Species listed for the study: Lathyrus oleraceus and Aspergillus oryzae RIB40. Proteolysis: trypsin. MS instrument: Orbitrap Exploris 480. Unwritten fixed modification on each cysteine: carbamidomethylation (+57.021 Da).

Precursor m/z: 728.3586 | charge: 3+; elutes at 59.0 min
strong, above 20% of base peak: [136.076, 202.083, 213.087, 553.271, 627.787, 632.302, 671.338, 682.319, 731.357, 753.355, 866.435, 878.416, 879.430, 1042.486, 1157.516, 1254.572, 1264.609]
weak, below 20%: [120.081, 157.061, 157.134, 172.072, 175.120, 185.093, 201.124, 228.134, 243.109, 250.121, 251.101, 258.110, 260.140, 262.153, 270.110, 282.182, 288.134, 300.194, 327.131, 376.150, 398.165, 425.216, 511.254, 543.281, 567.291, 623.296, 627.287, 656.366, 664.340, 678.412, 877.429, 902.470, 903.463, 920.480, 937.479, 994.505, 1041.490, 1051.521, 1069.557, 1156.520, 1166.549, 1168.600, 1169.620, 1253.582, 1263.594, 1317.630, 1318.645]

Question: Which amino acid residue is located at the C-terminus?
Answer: R, arginine.

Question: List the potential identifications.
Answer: ISVVQEYTPDGGALAEQYSR (prob. 99%)

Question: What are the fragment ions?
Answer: 136.08 imm. Y | 175.12 y1+ | 185.09 int PD-CO | 201.12 b2+ | 213.09 int PD | 228.13 int VQ | 258.11 int QE | 262.15 y2+ | 270.11 int PDG | 282.18 b3-H2O+ | 300.19 b3+ | 327.13 int PDGG | 425.22 y3+ | 511.25 int PDGGAL | 553.27 y4+ | 623.30 y12-H2O++ | 632.30 y12++ | 656.37 b6+ | 682.32 y5+ | 753.36 y6+ | 866.44 y7+ | 902.47 b8-H2O+ | 903.46 b8-NH3+ | 920.48 b8+ | 937.48 y8+ | 994.51 y9+ | 1051.52 y10+ | 1166.55 y11+ | 1263.59 y12+ | 1317.63 b13+

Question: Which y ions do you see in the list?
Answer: y1, y2, y3, y4, y5, y6, y7, y8, y9, y10, y11 and y12.